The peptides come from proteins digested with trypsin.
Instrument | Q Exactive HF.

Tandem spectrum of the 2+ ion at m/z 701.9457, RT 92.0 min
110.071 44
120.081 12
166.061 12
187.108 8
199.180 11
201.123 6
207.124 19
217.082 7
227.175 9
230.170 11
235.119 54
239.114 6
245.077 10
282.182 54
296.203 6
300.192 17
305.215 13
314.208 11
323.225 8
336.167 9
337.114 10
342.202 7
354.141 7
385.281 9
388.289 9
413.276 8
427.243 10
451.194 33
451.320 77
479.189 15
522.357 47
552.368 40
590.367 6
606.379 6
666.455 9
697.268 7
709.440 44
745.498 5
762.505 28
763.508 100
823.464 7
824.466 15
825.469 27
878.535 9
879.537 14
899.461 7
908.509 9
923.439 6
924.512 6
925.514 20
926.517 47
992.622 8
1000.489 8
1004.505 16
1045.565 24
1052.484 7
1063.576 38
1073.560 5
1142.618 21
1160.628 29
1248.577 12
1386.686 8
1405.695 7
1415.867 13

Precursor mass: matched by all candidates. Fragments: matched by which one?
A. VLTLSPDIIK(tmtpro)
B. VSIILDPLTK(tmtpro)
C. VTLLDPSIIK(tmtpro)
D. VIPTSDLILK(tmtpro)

Option B: VSIILDPLTK(tmtpro). Matched b and y ions: 2 for A, 6 for B, 3 for C and 2 for D.

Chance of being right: 0.99
What each peak is: 187.11 is b2, 282.18 is b3-H2O, 300.19 is b3, 305.22 is intact tag, 385.28 is a4, 413.28 is b4, 451.32 is y1, 552.37 is y2, 762.51 is y4